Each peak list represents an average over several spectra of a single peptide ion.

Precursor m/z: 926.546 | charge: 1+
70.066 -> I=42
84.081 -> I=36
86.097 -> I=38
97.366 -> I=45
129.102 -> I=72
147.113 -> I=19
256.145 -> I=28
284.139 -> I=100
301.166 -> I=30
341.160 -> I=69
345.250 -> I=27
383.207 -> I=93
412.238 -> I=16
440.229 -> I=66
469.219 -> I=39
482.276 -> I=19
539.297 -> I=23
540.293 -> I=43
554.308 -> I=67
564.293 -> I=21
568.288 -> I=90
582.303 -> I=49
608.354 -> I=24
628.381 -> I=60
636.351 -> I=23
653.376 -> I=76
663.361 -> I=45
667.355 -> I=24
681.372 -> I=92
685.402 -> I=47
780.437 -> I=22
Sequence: IGAGPWVVK
Certainty: 99%
Molecular formula: C45H71N11O10
Monoisotopic mass: 925.5385 Da
Explained intensity: 66%
Source protein: Succinate--CoA ligase [ADP-forming] subunit beta (sucC, P0A836)
Organism: Escherichia coli
Order not fixed by the main ion series: I1-A3, P5-W6
Ion assignments:
70.066 -> I=42 [immonium P]
84.081 -> I=36 [immonium K-NH3]
86.097 -> I=38 [immonium L/I]
97.366 -> I=45 [?]
129.102 -> I=72 [y1-H2O]
147.113 -> I=19 [y1]
256.145 -> I=28 [?]
284.139 -> I=100 [?]
301.166 -> I=30 [?]
341.160 -> I=69 [GPW internal]
345.250 -> I=27 [y3]
383.207 -> I=93 [PWV internal]
412.238 -> I=16 [?]
440.229 -> I=66 [GPWV internal]
469.219 -> I=39 [?]
482.276 -> I=19 [PWVV internal]
539.297 -> I=23 [?]
540.293 -> I=43 [?]
554.308 -> I=67 [a6]
564.293 -> I=21 [b6-H2O]
568.288 -> I=90 [?]
582.303 -> I=49 [b6]
608.354 -> I=24 [?]
628.381 -> I=60 [y5]
636.351 -> I=23 [?]
653.376 -> I=76 [a7]
663.361 -> I=45 [b7-H2O]
667.355 -> I=24 [?]
681.372 -> I=92 [b7]
685.402 -> I=47 [y6]
780.437 -> I=22 [b8]

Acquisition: The sample is from Escherichia coli. Precursor fragmentation: HCD.